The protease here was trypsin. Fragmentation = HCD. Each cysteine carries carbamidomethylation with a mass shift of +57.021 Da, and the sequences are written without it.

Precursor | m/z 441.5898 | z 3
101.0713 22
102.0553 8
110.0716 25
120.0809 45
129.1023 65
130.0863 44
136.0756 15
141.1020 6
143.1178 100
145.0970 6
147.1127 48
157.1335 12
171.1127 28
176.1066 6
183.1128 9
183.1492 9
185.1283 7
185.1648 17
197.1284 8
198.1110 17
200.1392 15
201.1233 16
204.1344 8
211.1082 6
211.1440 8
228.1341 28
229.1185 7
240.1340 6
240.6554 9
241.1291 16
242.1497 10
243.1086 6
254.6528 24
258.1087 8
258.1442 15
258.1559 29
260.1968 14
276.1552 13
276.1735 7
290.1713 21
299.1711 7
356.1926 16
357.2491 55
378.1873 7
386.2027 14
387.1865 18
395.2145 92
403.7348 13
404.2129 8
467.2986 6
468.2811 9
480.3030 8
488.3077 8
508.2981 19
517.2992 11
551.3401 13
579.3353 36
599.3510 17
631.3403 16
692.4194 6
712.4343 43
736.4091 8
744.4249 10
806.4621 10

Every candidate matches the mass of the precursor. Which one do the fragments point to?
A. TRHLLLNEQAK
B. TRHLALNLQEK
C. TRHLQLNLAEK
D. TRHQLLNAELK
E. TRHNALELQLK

Selected: B, TRHLALNLQEK.

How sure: 99%
Marked peaks:
| m/z | ion |
|---|---|
| 101.0713 | imm Q |
| 102.0553 | imm E |
| 110.0716 | imm H |
| 129.1023 | y1-H2O |
| 130.0863 | y1-NH3 |
| 147.1127 | y1 |
| 157.1335 | int. LA-CO |
| 185.1283 | int. LA |
| 198.1110 | b3^2 |
| 200.1392 | int. LN-CO |
| 228.1341 | int. LN |
| 241.1291 | b2-NH3 |
| 242.1497 | int. LQ |
| 254.6528 | b4^2 |
| 258.1087 | int. QE |
| 258.1442 | y2-H2O |
| 258.1559 | b2 |
| 276.1552 | y2 |
| 290.1713 | b5^2 |
| 299.1711 | int. ALN |
| 356.1926 | int. NLQ |
| 378.1873 | b3-NH3 |
| 386.2027 | y3-H2O |
| 387.1865 | y3-NH3 |
| 395.2145 | b3 |
| 403.7348 | b7^2 |
| 404.2129 | y3 |
| 480.3030 | a4 |
| 508.2981 | b4 |
| 517.2992 | y4 |
| 551.3401 | a5 |
| 579.3353 | b5 |
| 631.3403 | y5 |
| 692.4194 | b6 |
| 744.4249 | y6 |
| 806.4621 | b7 |